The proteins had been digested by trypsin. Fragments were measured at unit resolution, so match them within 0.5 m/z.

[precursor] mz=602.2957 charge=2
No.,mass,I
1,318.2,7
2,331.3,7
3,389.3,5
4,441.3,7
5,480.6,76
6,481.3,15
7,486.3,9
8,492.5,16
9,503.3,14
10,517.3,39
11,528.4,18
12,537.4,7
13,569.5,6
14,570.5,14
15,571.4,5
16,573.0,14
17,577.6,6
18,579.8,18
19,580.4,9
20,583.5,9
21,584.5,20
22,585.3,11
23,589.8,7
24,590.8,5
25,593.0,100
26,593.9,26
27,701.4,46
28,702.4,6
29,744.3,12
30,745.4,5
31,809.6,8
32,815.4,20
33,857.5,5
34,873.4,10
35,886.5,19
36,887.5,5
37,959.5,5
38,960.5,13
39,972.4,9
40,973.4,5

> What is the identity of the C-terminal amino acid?
Lysine, K.

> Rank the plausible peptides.
GLM[Oxidation]ANPIC[Carbamidomethyl]SPK (99%)

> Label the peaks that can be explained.
y3	331.3
y6	701.4
y7	815.4
y8	886.5
y9^2+	517.3
b3	318.2
b4	389.3
b5	503.3
b8	873.4
b9	960.5
b5-NH3	486.3
p-H2O^2+	593.0
y6 isotope	702.4
y8 isotope	887.5

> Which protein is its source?
prostaglandin-endoperoxide synthase (A0A8W8KXE9), residues 519 to 529 (shared; other genes: 2).

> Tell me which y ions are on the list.
y3, y6, y7, y8 and y9.